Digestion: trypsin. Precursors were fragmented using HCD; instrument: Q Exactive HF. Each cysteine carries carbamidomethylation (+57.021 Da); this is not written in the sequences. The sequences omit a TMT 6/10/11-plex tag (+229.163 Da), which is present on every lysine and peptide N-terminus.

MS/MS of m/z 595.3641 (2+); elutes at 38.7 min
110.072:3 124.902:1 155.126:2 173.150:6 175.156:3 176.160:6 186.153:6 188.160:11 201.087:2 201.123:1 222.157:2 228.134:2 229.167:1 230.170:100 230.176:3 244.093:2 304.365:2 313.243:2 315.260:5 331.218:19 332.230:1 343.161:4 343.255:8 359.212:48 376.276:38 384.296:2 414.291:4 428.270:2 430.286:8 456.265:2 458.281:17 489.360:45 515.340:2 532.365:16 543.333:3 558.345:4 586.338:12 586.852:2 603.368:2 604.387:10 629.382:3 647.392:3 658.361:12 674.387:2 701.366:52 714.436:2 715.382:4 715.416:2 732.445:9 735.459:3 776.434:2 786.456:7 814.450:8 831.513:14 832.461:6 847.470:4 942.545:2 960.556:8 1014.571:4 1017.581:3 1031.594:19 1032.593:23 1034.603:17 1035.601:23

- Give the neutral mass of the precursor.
  That works out to 1188.714 Da: (m/z − 1.00728) × 2.

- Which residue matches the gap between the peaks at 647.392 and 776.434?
  Taking the difference yields 129.042, in agreement with glutamate (E), residue mass 129.043.

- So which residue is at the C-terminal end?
  Lysine, K.

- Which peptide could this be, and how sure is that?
  1) LAEDGVK: 0.99

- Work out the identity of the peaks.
  230.170	whole tag
376.276	y1
532.365	y3
658.361	b4
814.450	b6
343.255	b1
786.456	a6
315.260	a1
715.382	b5
847.470	y6
414.291	b2
543.333	b3
629.382	y4-H2O
647.392	y4
586.852	p-NH3²⁺
776.434	y5
515.340	a3

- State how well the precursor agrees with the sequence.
  Computed m/z 595.3633, giving +1.4 ppm error.

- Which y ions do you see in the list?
  y1, y3, y4, y5 and y6.

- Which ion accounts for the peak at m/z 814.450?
  At m/z 814.450 the ion is b6, which denotes the first 6 residues (LAEDGV), charge 1+.

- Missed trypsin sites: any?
  Missed sites: 0.